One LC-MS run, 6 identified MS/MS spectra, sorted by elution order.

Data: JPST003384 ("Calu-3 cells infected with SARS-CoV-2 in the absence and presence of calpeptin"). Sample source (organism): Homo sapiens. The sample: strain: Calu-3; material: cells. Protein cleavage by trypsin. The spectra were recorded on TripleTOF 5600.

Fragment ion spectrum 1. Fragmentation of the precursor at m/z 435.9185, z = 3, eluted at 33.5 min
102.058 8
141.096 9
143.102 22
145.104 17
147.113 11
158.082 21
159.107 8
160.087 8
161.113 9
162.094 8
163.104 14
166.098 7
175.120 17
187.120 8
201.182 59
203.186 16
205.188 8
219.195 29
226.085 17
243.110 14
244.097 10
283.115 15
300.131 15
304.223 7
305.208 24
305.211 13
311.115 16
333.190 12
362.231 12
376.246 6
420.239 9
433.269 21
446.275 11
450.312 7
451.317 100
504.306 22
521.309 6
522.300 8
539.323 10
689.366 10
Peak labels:
175.120  y1
333.190  y3
446.275  y4
689.366  y6
433.269  b1
504.306  b2
First choice: (+304.21)-QALNEISAR [90%]
Mods: an iTRAQ 8-plex tag on the N-terminus
Species: Homo sapiens
Measured neutral mass: 1304.734 Da
Order taken from the database: N4-E5, S7-A8

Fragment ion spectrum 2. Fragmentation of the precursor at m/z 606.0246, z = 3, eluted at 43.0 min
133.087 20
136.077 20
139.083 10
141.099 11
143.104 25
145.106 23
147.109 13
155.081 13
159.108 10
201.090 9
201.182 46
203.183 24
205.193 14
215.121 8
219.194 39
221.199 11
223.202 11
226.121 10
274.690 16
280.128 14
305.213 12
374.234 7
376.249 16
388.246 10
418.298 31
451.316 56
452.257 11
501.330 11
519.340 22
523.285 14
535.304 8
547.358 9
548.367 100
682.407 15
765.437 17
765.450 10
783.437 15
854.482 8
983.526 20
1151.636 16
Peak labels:
451.316  y1
548.367  y2
274.690  y2²⁺
418.298  b1
519.340  b2
682.407  b3
783.437  b4
854.482  b5
983.526  b6
501.330  b2-H2O
765.450  b4-H2O
1151.636  b8-H2O
136.077  imm(Y)
305.213  whole tag
First choice: (+304.21)-LTYTAEVSVPK(+304.21) [99%]
Mods: an iTRAQ 8-plex tag on the N-terminus and an iTRAQ 8-plex tag on K11
Species: Homo sapiens
Measured neutral mass: 1815.052 Da
Order taken from the database: V7-V9

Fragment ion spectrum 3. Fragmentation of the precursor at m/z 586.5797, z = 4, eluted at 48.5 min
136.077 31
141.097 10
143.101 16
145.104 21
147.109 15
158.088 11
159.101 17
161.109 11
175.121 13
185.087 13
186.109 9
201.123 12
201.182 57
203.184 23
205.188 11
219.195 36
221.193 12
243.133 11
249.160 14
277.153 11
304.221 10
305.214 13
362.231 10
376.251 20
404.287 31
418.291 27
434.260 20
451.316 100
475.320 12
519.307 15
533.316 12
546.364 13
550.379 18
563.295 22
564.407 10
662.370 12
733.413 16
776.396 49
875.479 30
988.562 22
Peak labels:
451.316  y1
550.379  y2
404.287  b1
533.316  b2
776.396  b5
875.479  b6
988.562  b7
136.077  imm(Y)
305.214  whole tag
First choice: (+304.21)-VEAGDVIYIEANSGAVK(+304.21) [90%]
Mods: an iTRAQ 8-plex tag on the N-terminus and an iTRAQ 8-plex tag on K17
Species: Homo sapiens
Measured neutral mass: 2342.290 Da
Order taken from the database: A3-D5, Y8-A15

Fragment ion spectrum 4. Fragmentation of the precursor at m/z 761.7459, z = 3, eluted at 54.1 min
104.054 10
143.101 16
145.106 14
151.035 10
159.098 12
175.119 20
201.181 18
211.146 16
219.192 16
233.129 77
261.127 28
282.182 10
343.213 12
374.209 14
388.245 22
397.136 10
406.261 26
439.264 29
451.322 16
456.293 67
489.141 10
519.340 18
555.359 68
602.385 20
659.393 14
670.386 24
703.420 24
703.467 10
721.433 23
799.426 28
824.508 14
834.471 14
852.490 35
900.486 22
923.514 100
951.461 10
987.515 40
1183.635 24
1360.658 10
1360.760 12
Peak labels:
175.119  y1
456.293  y4
555.359  y5
670.386  y6
799.426  y7
900.486  y8
987.515  y9
406.261  b1
519.340  b2
721.433  b4
852.490  b5
923.514  b6
1183.635  b8
439.264  y4-NH3
602.385  b3-H2O
703.420  b4-H2O
834.471  b5-H2O
211.146  int(PL)
282.182  int(PLA)
374.209  int(PYL)
104.054  imm(M)
First choice: (+304.21)-TLTTMAPYLSTEDVPLAR [99%]
Mods: an iTRAQ 8-plex tag on the N-terminus
Species: Homo sapiens
Measured neutral mass: 2282.216 Da
Order taken from the database: P7-Y8, P15-A17

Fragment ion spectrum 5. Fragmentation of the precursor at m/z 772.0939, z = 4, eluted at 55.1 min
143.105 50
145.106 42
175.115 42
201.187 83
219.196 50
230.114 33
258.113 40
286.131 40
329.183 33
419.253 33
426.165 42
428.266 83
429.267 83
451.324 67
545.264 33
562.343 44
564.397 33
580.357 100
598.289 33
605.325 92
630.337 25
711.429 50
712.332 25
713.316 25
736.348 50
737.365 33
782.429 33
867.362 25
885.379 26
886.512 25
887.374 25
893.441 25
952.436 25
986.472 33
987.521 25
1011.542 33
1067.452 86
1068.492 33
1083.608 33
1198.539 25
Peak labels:
451.324  y1
580.357  y2
782.429  y4
1011.542  y6
419.253  b1
605.325  b3
736.348  b4
952.436  b6
1067.452  b7
562.343  y2-H2O
First choice: (+304.21)-NADMSEDMQQDAVDC(+45.99)ATQAMEK(+304.21) [90%]
Mods: an iTRAQ 8-plex tag on the N-terminus, methylthio (MMTS) blocking on C15 and an iTRAQ 8-plex tag on K22
Species: Homo sapiens
Measured neutral mass: 3084.346 Da
Order taken from the database: A2-D3, S5-E6, M8-A16, T17-Q18, A19-M20

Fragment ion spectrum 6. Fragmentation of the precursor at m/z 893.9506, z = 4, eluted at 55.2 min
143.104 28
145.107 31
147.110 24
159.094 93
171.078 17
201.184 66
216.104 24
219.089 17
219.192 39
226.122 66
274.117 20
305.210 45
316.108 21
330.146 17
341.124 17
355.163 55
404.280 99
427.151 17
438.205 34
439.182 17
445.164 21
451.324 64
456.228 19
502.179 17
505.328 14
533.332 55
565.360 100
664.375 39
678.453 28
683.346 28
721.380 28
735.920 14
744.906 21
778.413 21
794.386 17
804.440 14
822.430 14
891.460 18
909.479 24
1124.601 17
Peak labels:
451.324  y1
565.360  y2
678.453  y3
744.906  y10²⁺
404.280  b1
533.332  b2
664.375  b3
721.380  b4
822.430  b5
909.479  b6
735.920  y10-H2O²⁺
891.460  b6-H2O
505.328  a2
355.163  int(PQE)
159.094  imm(W)
First choice: (+304.21)-VEMGTSSQNDVDMSWIPQETLNQINK(+304.21) [90%]
Mods: an iTRAQ 8-plex tag on the N-terminus and an iTRAQ 8-plex tag on K26
Species: Homo sapiens
Measured neutral mass: 3571.773 Da
Order taken from the database: S7-I16, P17-Q23